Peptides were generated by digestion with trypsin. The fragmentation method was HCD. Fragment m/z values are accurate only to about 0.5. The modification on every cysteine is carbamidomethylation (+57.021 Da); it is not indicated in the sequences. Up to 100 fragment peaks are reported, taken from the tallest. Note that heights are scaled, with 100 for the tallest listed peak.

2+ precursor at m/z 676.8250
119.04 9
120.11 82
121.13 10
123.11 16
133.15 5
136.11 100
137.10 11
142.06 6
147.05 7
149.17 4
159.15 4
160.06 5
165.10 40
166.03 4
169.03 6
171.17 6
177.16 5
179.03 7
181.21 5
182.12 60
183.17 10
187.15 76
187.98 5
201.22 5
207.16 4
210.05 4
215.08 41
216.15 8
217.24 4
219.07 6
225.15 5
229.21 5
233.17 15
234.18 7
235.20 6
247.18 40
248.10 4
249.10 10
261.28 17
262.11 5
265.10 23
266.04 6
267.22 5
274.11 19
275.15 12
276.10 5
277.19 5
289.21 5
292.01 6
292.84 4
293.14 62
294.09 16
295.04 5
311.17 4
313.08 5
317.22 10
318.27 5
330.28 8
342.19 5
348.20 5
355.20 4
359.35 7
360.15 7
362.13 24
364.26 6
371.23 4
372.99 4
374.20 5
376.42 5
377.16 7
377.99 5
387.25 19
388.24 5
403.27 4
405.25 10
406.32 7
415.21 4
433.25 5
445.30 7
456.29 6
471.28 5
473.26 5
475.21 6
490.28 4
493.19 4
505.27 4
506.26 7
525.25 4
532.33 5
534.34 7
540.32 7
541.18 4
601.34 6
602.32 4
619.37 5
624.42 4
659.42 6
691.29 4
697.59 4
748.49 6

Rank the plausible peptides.
DVFLGSFLYEY
Certainty: almost certain, 99%
Runners-up: -

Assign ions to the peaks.
mz,ion
182.12,y1
311.17,y2
215.08,b2
362.13,b3
475.21,b4
532.33,b5
619.37,b6
293.14,y2-H2O
187.15,a2
120.11,imm F
136.11,imm Y

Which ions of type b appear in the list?
b2, b3, b4, b5 and b6.